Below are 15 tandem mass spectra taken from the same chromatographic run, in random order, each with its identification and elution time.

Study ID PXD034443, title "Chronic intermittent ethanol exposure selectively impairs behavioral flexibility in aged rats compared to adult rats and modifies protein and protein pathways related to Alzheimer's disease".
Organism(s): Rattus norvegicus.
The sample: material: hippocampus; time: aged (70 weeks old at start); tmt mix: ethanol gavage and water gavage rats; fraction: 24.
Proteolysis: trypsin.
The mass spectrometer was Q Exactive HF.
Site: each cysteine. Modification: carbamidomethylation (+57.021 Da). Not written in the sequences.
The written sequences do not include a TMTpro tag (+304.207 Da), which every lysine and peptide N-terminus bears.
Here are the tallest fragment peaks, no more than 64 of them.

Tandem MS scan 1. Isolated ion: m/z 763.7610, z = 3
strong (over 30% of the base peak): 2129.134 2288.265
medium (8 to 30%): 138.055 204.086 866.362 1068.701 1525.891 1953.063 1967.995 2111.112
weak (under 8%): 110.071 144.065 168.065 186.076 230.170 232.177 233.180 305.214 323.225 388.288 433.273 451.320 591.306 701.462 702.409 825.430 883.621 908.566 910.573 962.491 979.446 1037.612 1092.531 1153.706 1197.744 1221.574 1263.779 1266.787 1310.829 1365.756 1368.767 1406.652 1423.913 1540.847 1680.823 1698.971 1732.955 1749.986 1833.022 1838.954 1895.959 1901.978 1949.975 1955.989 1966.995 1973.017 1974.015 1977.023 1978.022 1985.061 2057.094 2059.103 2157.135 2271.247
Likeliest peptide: GNDCDLLEGQKK
Estimated confidence: 0.99
Assigned peaks: 305.214 whole tag, 451.320 y1+, 591.306 b3+, 866.362 b5+, 883.621 y2+, 979.446 b6+, 1068.701 y4+, 1092.531 b7+, 1197.744 y5+, 1221.574 b8+, 1310.829 y6+, 1406.652 b10+, 1423.913 y7+, 1698.971 y9+, 1838.954 b11+
Recorded at 46.8 min

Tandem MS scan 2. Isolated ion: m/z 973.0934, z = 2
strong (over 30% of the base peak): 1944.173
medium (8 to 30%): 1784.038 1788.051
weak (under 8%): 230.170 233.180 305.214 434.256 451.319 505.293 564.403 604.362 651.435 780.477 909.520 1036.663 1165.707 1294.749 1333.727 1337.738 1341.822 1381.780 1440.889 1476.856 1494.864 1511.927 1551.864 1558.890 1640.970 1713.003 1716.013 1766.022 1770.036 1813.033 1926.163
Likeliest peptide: EAVKEESIK
Estimated confidence: 0.99
Assigned peaks: 305.214 whole tag, 434.256 b1+, 451.319 y1+, 505.293 b2+, 564.403 y2+, 604.362 b3+, 651.435 y3+, 780.477 y4+, 909.520 y5+, 1036.663 b4+, 1165.707 b5+, 1294.749 b6+, 1341.822 y6+, 1381.780 b7+, 1440.889 y7+, 1476.856 b8-H2O+, 1494.864 b8+, 1511.927 y8+
Recorded at 41.1 min

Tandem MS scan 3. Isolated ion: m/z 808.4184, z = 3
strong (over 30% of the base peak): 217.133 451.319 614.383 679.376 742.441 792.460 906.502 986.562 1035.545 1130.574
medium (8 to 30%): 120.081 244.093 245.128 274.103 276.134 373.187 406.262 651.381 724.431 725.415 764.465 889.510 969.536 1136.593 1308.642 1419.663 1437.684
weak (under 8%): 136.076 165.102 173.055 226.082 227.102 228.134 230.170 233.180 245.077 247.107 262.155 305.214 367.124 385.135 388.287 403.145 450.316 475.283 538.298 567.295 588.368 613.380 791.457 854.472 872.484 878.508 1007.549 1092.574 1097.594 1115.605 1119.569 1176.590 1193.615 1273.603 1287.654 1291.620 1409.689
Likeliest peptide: TCLLNETGDEPFQYK
Estimated confidence: 0.99
Assigned peaks: 120.081 immonium F, 136.076 immonium Y, 173.055 int. GD, 217.133 int. PF-CO, 226.082 int. NE-H2O, 227.102 int. EP, 228.134 int. LN, 244.093 int. NE, 245.077 int. DE, 245.128 int. PF, 274.103 int. TGD, 276.134 int. FQ, 305.214 whole tag, 373.187 int. PFQ, 403.145 int. ETGD, 406.262 b1+, 451.319 y1+, 538.298 a2+, 614.383 y2+, 651.381 a3+, 679.376 b3+, 724.431 y3-H2O+, 725.415 y3-NH3+, 742.441 y3+, 764.465 a4+, 792.460 b4+, 872.484 y4-NH3+, 878.508 a5+, 889.510 y4+, 906.502 b5+, 969.536 y5-NH3+, 986.562 y5+, 1007.549 a6+, 1035.545 b6+, 1097.594 y6-H2O+, 1115.605 y6+, 1119.569 b7-NH3+, 1136.593 b7+, 1176.590 b8-NH3+, 1193.615 b8+, 1287.654 y8+, 1291.620 b9-NH3+, 1308.642 b9+, 1409.689 a10+, 1419.663 b10-H2O+, 1437.684 b10+
Recorded at 75.7 min

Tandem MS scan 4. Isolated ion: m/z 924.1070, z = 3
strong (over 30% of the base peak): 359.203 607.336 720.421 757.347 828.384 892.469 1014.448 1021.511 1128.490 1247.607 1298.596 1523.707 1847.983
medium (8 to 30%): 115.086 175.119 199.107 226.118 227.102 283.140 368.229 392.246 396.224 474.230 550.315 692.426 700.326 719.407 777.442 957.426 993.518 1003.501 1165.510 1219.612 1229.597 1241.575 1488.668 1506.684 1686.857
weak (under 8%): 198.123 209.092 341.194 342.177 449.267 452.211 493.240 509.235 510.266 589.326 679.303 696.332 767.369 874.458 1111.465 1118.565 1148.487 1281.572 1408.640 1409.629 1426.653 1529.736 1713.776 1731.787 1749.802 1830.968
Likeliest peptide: SGTGIGDEPEPQGLNGEAGPEDPSR
Estimated confidence: 0.99
Assigned peaks: 175.119 y1+, 198.123 int. PQ-CO, 199.107 int. EP-CO, 209.092 int. EP-H2O, 226.118 int. PQ, 227.102 int. EP, 283.140 int. PQG, 341.194 y3-H2O+, 342.177 y3-NH3+, 359.203 y3+, 392.246 b1+, 396.224 int. PQGL, 449.267 b2+, 452.211 int. PEPQ, 474.230 y4+, 509.235 int. PEPQG, 510.266 int. PQGLN, 550.315 b3+, 589.326 b4-H2O+, 607.336 b4+, 692.426 a5+, 700.326 y6+, 720.421 b5+, 757.347 y7+, 777.442 b6+, 828.384 y8+, 874.458 b7-H2O+, 892.469 b7+, 957.426 y9+, 993.518 a8+, 1003.501 b8-H2O+, 1014.448 y10+, 1021.511 b8+, 1111.465 y11-NH3+, 1118.565 b9+, 1128.490 y11+, 1219.612 a10+, 1229.597 b10-H2O+, 1241.575 y12+, 1247.607 b10+, 1281.572 y13-NH3+, 1298.596 y13+, 1408.640 y14-H2O+, 1409.629 y14-NH3+, 1426.653 y14+, 1506.684 y15-NH3+, 1523.707 y15+, 1529.736 b13+, 1731.787 y17-H2O+, 1749.802 y17+
Recorded at 52.4 min

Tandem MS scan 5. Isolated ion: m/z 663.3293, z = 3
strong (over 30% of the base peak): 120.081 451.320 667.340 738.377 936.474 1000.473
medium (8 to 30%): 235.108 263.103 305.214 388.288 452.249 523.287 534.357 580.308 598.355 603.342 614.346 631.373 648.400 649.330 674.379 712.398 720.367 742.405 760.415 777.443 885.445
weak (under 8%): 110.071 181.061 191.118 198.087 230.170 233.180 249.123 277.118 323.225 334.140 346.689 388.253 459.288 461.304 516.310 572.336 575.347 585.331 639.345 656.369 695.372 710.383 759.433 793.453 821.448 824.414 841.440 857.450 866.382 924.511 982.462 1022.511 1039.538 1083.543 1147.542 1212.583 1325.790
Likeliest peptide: M(+15.99)AGSAFDFENM(+15.99)K
Estimated confidence: 0.99
Assigned peaks: 120.081 immonium F, 235.108 int. FD-CO, 249.123 int. FE-CO, 263.103 int. FD, 277.118 int. FE, 305.214 whole tag, 334.140 int. AFD, 451.320 y1+, 452.249 b1+, 459.288 b2-CH4SO+, 516.310 b3-CH4SO+, 523.287 b2+, 534.357 y2-CH4SO+, 580.308 b3+, 598.355 y2+, 603.342 b4-CH4SO+, 639.345 a4+, 648.400 y3-CH4SO+, 649.330 b4-H2O+, 667.340 b4+, 674.379 b5-CH4SO+, 695.372 y3-NH3+, 710.383 a5+, 712.398 y3+, 720.367 b5-H2O+, 738.377 b5+, 777.443 y4-CH4SO+, 821.448 b6-CH4SO+, 824.414 y4-NH3+, 841.440 y4+, 857.450 a6+, 885.445 b6+, 924.511 y5-CH4SO+, 936.474 b7-CH4SO+, 982.462 b7-H2O+, 1000.473 b7+, 1039.538 y6-CH4SO+, 1083.543 b8-CH4SO+, 1147.542 b8+, 1212.583 b9-CH4SO+
Recorded at 59.3 min

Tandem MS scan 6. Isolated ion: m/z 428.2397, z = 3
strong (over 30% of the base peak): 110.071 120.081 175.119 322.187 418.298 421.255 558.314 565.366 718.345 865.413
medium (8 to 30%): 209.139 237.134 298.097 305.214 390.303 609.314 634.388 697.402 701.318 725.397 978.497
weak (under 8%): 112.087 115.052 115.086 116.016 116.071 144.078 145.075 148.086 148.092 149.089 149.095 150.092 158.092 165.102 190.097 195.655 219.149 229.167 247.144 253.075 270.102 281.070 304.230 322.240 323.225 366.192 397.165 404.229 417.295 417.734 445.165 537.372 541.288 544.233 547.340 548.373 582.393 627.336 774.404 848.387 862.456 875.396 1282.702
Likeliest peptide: IFCHVFR
Estimated confidence: 0.99
Assigned peaks: 110.071 immonium H, 112.087 immonium R-NH3, 120.081 immonium F, 158.092 y1-NH3+, 175.119 y1+, 209.139 int. HV-CO, 219.149 int. VF-CO, 237.134 int. HV, 247.144 int. VF, 270.102 int. CH-CO, 298.097 int. CH, 305.214 whole tag, 322.187 y2+, 390.303 a1+, 397.165 int. CHV, 404.229 y3-NH3+, 418.298 b1+, 421.255 y3+, 445.165 int. FCH, 537.372 a2+, 541.288 y4-NH3+, 544.233 int. FCHV, 558.314 y4+, 565.366 b2+, 697.402 a3+, 701.318 y5-NH3+, 718.345 y5+, 725.397 b3+, 848.387 y6-NH3+, 862.456 b4+, 865.413 y6+, 1282.702 prec+
Recorded at 55.2 min

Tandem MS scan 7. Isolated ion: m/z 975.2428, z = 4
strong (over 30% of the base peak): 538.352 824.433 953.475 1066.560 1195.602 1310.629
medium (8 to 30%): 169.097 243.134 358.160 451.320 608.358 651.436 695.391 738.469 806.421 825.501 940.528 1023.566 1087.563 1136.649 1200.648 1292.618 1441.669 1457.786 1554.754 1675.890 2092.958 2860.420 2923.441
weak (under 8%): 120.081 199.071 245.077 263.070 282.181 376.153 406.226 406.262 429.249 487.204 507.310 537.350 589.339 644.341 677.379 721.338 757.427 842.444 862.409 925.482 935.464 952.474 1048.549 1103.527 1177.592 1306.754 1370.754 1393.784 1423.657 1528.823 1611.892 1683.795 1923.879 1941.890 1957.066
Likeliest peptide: TTTSEELEDMLESGNPAIFASGIIM(+15.99)DSSISK
Estimated confidence: 0.99
Assigned peaks: 120.081 immonium F, 169.097 int. PA, 243.134 int. EL, 245.077 int. ED, 263.070 int. M(+15.99)D, 282.181 int. PAI, 358.160 int. LED, 376.153 int. IM(+15.99)D, 406.262 b1+, 429.249 int. PAIF, 451.320 y1+, 487.204 int. ELED, 507.310 b2+, 538.352 y2+, 608.358 b3+, 651.436 y3+, 677.379 b4-H2O+, 695.391 b4+, 738.469 y4+, 806.421 b5-H2O+, 824.433 b5+, 825.501 y5+, 925.482 a6+, 935.464 b6-H2O+, 940.528 y6+, 953.475 b6+, 1023.566 y7-CH4SO+, 1048.549 b7-H2O+, 1066.560 b7+, 1087.563 y7+, 1136.649 y8-CH4SO+, 1177.592 b8-H2O+, 1195.602 b8+, 1200.648 y8+, 1292.618 b9-H2O+, 1306.754 y10-CH4SO+, 1310.629 b9+, 1370.754 y10+, 1393.784 y11-CH4SO+, 1423.657 b10-H2O+, 1441.669 b10+, 1457.786 y11+, 1528.823 y12+, 1554.754 b11+, 1611.892 y13-CH4SO+, 1675.890 y13+, 1683.795 b12+, 1923.879 b15-H2O+, 1941.890 b15+, 1957.066 y16+, 2092.958 b17-NH3+
Recorded at 104.6 min

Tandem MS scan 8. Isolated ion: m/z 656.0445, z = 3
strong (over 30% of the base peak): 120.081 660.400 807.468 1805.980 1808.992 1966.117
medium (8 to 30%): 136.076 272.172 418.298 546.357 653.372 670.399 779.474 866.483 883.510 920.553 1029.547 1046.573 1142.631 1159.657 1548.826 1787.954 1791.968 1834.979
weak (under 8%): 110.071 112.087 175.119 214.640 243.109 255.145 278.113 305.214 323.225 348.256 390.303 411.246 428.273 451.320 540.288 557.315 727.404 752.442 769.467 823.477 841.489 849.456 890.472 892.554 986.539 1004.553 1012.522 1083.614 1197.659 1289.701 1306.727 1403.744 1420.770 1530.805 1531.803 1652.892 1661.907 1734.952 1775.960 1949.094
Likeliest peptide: LQNFLYNVLERPR
Estimated confidence: 0.99
Assigned peaks: 112.087 immonium R-NH3, 120.081 immonium F, 136.076 immonium Y, 175.119 y1+, 214.640 y3++, 243.109 int. QN, 255.145 y2-NH3+, 272.172 y2+, 278.113 int. YN, 305.214 whole tag, 390.303 a1+, 411.246 y3-NH3+, 418.298 b1+, 428.273 y3+, 540.288 y4-NH3+, 546.357 b2+, 557.315 y4+, 653.372 y5-NH3+, 660.400 b3+, 670.399 y5+, 752.442 y6-NH3+, 769.467 y6+, 779.474 a4+, 807.468 b4+, 866.483 y7-NH3+, 883.510 y7+, 892.554 a5+, 920.553 b5+, 1029.547 y8-NH3+, 1046.573 y8+, 1083.614 b6+, 1142.631 y9-NH3+, 1159.657 y9+, 1197.659 b7+, 1289.701 y10-NH3+, 1306.727 y10+, 1403.744 y11-NH3+, 1420.770 y11+, 1530.805 y12-H2O+, 1531.803 y12-NH3+, 1548.826 y12+, 1966.117 prec+
Recorded at 87.3 min

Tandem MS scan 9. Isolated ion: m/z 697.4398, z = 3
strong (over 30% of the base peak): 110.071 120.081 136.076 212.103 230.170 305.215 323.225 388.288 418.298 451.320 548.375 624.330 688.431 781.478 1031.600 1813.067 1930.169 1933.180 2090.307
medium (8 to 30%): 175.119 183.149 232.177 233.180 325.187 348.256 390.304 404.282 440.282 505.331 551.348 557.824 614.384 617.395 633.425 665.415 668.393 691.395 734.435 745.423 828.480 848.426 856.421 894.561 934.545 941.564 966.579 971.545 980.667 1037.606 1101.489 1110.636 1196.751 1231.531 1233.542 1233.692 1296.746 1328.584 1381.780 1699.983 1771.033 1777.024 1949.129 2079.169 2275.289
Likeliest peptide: LSYLLSEKPK
Estimated confidence: 0.99
Assigned peaks: 136.076 immonium Y, 305.215 whole tag, 390.304 a1+, 418.298 b1+, 451.320 y1+, 505.331 b2+, 548.375 y2+, 668.393 b3+, 781.478 b4+, 894.561 b5+, 980.667 y3+, 1110.636 b7+, 1196.751 y5+, 2090.307 prec+
Recorded at 71.5 min

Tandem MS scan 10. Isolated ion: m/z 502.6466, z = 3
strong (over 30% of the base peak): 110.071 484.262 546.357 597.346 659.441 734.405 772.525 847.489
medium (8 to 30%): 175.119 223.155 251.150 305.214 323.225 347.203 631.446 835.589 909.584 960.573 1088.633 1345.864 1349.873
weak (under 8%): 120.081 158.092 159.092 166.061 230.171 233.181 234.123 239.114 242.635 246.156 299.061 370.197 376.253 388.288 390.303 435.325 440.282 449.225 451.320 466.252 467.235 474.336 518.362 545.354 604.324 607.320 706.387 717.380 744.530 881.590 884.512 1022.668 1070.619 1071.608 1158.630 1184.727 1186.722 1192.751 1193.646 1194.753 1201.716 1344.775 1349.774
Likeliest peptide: LQILHIHTAR
Estimated confidence: 0.99
Assigned peaks: 110.071 immonium H, 158.092 y1-NH3+, 175.119 y1+, 223.155 int. LH-CO, 234.123 y4-NH3++, 239.114 int. HT, 242.635 y4++, 246.156 y2+, 251.150 int. LH, 305.214 whole tag, 347.203 y3+, 390.303 a1+, 466.252 y4-H2O+, 467.235 y4-NH3+, 484.262 y4+, 518.362 a2+, 546.357 b2+, 597.346 y5+, 631.446 a3+, 659.441 b3+, 717.380 y6-NH3+, 734.405 y6+, 744.530 a4+, 772.525 b4+, 847.489 y7+, 881.590 a5+, 909.584 b5+, 960.573 y8+, 1022.668 b6+, 1070.619 y9-H2O+, 1071.608 y9-NH3+, 1088.633 y9+
Recorded at 44.9 min

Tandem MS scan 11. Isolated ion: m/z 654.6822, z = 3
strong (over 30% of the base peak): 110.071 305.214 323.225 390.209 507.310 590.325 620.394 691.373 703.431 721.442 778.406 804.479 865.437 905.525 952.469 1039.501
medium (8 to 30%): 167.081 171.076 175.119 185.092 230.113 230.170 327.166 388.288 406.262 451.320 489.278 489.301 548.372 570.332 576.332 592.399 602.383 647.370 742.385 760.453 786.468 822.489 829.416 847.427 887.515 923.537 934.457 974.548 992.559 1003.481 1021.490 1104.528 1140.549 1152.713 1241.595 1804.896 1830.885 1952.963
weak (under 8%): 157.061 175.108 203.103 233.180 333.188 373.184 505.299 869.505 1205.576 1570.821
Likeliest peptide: TTITTTSSSSTTVGSAR
Estimated confidence: 0.99
Assigned peaks: 175.108 int. TT-CO, 175.119 y1+, 185.092 int. TT-H2O, 203.103 int. TT, 305.214 whole tag, 333.188 y3+, 373.184 y4-NH3+, 390.209 y4+, 406.262 b1+, 489.278 y5+, 489.301 b2-H2O+, 507.310 b2+, 590.325 y6+, 592.399 a3+, 602.383 b3-H2O+, 620.394 b3+, 691.373 y7+, 703.431 b4-H2O+, 721.442 b4+, 778.406 y8+, 804.479 b5-H2O+, 822.489 b5+, 847.427 y9-H2O+, 865.437 y9+, 905.525 b6-H2O+, 923.537 b6+, 934.457 y10-H2O+, 952.469 y10+, 992.559 b7-H2O+, 1021.490 y11-H2O+, 1039.501 y11+, 1140.549 y12+, 1241.595 y13+
Recorded at 35.7 min

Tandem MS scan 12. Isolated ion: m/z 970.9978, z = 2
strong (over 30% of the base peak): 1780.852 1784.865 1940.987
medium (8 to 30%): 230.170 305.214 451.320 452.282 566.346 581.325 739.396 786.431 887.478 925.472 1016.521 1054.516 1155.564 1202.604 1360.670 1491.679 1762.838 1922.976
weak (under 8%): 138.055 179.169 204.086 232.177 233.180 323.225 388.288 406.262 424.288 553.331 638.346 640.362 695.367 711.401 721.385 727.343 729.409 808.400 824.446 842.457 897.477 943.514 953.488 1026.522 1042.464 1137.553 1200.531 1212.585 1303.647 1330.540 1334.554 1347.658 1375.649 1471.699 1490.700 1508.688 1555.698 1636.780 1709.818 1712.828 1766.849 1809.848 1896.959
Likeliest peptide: FEGTWETGYDK
Estimated confidence: 0.99
Assigned peaks: 305.214 whole tag, 424.288 a1+, 451.320 y1+, 452.282 b1+, 553.331 a2+, 566.346 y2+, 581.325 b2+, 638.346 b3+, 711.401 y3-H2O+, 721.385 b4-H2O+, 729.409 y3+, 739.396 b4+, 786.431 y4+, 887.478 y5+, 897.477 a5+, 925.472 b5+, 1016.521 y6+, 1026.522 a6+, 1054.516 b6+, 1137.553 b7-H2O+, 1155.564 b7+, 1202.604 y7+, 1212.585 b8+, 1303.647 y8+, 1347.658 a9+, 1360.670 y9+, 1375.649 b9+, 1471.699 y10-H2O+, 1940.987 prec+
Recorded at 67.6 min

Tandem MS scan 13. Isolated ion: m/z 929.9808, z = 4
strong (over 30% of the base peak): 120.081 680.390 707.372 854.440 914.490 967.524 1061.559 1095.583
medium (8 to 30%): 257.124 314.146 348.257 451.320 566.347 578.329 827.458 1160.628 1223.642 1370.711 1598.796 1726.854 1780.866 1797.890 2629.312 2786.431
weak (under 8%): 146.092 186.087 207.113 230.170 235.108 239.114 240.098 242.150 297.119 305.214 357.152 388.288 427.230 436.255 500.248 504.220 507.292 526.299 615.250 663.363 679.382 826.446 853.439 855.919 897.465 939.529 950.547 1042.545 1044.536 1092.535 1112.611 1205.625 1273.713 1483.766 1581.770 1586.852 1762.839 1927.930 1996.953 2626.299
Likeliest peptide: MAAEFIQQFNNQAFSVGQQLVFSFNDK
Estimated confidence: 0.99
Assigned peaks: 120.081 immonium F, 186.087 int. GQ, 207.113 int. FS-CO, 235.108 int. FS, 242.150 int. IQ, 257.124 int. QQ, 305.214 whole tag, 314.146 int. NQA, 357.152 int. NNQ, 427.230 int. GQQL, 436.255 b1+, 451.320 y1+, 504.220 int. QFNN, 507.292 b2+, 566.347 y2+, 578.329 b3+, 663.363 y3-NH3+, 680.390 y3+, 707.372 b4+, 826.446 a5+, 827.458 y4+, 854.440 b5+, 897.465 y5-NH3+, 914.490 y5+, 939.529 a6+, 967.524 b6+, 1044.536 y6-NH3+, 1061.559 y6+, 1095.583 b7+, 1160.628 y7+, 1205.625 b8-H2O+, 1223.642 b8+, 1273.713 y8+, 1370.711 b9+, 1581.770 b11-NH3+, 1586.852 y11+, 1598.796 b11+, 1726.854 b12+, 1780.866 b13-NH3+, 1797.890 b13+, 1927.930 b14-NH3+
Recorded at 106.0 min

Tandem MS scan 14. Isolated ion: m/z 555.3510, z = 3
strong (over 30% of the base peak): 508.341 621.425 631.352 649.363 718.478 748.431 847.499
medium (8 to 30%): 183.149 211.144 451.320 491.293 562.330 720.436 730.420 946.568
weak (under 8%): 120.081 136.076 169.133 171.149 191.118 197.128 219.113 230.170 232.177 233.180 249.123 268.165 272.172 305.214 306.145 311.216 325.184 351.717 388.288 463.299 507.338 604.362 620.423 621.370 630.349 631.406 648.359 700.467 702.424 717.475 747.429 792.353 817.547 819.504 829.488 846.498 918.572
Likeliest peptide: WASVVVPLGK
Estimated confidence: 0.99
Assigned peaks: 169.133 int. VP-CO, 183.149 int. PL-CO, 197.128 int. VP, 211.144 int. PL, 268.165 int. PLG, 305.214 whole tag, 311.216 y3++, 451.320 y1+, 463.299 a1+, 491.293 b1+, 508.341 y2+, 562.330 b2+, 621.370 a3+, 621.425 y3+, 631.352 b3-H2O+, 649.363 b3+, 700.467 y4-H2O+, 718.478 y4+, 720.436 a4+, 730.420 b4-H2O+, 748.431 b4+, 817.547 y5+, 819.504 a5+, 829.488 b5-H2O+, 847.499 b5+, 918.572 a6+, 946.568 b6+
Recorded at 85.2 min

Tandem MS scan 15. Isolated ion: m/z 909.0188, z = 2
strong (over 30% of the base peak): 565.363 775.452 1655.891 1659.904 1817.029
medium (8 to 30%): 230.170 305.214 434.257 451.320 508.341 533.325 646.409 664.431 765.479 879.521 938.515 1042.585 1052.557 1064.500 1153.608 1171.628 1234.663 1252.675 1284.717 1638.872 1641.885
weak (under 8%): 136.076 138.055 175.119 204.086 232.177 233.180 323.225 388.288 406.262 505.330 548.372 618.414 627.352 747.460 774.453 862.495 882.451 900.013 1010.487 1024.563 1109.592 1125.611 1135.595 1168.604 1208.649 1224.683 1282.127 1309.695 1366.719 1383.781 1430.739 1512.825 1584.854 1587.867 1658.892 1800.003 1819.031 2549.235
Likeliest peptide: EVLEYNTVGGK
Estimated confidence: 0.99
Assigned peaks: 136.076 immonium Y, 305.214 whole tag, 406.262 a1+, 434.257 b1+, 451.320 y1+, 505.330 a2+, 508.341 y2+, 533.325 b2+, 565.363 y3+, 618.414 a3+, 646.409 b3+, 664.431 y4+, 747.460 a4+, 765.479 y5+, 775.452 b4+, 862.495 y6-NH3+, 879.521 y6+, 900.013 prec-H2O++, 938.515 b5+, 1024.563 a6+, 1042.585 y7+, 1052.557 b6+, 1125.611 a7+, 1135.595 b7-H2O+, 1153.608 b7+, 1171.628 y8+, 1224.683 a8+, 1234.663 b8-H2O+, 1252.675 b8+, 1284.717 y9+, 1309.695 b9+, 1366.719 b10+, 1383.781 y10+, 1817.029 prec+
Recorded at 59.0 min